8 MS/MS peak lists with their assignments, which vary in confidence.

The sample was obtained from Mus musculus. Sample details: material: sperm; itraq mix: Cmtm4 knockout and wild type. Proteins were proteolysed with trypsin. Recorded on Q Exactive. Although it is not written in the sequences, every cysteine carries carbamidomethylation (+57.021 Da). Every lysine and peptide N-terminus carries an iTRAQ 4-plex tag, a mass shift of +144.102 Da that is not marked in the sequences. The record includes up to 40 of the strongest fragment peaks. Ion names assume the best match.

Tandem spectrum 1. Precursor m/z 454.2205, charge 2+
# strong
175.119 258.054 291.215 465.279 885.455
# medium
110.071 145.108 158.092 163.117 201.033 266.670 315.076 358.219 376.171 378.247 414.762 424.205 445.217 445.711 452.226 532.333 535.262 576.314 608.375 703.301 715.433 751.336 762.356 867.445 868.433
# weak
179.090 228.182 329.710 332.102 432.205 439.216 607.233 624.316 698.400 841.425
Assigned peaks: nothing assigned
First choice: no peptide assigned

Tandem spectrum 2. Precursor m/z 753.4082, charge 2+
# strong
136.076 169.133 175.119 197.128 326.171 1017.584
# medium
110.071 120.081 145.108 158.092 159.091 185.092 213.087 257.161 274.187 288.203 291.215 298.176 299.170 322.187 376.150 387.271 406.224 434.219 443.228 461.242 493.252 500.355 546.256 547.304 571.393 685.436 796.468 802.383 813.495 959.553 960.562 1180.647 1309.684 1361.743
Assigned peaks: {"y1+": 175.119, "y2+": 322.187, "y4+": 493.252, "y7+": 802.383, "y1-NH3+": 158.092, "imm. F": 120.081, "cleaved tag": 145.108}
First choice: VLSFIPPDGNFR (about even); else MGTTWRSPGLVR isolated at M+1 (less likely)

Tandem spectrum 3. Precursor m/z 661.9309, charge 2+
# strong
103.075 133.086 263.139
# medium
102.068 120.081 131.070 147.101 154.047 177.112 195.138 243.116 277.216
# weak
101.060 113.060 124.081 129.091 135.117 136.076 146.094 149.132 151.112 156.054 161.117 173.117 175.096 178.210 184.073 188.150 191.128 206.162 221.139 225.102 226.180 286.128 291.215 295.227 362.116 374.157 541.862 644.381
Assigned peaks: nothing assigned
First choice: unknown

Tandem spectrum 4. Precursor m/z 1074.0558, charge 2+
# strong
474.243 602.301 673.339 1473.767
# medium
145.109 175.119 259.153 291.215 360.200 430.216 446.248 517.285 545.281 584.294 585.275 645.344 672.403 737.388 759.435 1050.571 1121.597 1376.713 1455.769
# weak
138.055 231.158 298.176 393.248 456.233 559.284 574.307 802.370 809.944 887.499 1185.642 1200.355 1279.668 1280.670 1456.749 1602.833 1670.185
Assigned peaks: nothing assigned
First choice: no confident match

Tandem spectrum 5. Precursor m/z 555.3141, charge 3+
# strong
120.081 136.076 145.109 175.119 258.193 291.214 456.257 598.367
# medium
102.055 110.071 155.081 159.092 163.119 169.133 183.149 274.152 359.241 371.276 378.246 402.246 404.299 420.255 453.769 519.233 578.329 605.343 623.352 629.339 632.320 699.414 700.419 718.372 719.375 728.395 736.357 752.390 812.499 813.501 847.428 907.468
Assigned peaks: nothing assigned
First choice: unidentified

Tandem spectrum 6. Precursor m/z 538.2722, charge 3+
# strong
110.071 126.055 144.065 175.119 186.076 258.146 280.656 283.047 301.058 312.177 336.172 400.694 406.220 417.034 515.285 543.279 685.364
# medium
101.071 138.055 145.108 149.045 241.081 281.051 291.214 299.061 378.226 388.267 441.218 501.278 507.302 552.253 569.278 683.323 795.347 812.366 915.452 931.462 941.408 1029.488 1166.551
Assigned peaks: nothing assigned
First choice: no peptide assigned

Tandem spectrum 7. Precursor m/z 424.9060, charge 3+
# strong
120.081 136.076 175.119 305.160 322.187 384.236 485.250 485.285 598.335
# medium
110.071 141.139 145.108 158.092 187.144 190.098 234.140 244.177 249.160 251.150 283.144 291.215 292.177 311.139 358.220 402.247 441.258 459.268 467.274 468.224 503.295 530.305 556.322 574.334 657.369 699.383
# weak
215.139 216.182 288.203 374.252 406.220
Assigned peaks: nothing assigned
First choice: no reliable match

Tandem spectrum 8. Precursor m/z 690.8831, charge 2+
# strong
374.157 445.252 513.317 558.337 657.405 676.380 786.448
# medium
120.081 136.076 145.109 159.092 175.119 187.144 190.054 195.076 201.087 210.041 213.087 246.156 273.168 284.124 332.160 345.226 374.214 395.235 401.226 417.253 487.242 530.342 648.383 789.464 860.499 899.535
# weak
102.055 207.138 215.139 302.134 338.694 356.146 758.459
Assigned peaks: nothing assigned
First choice: unassigned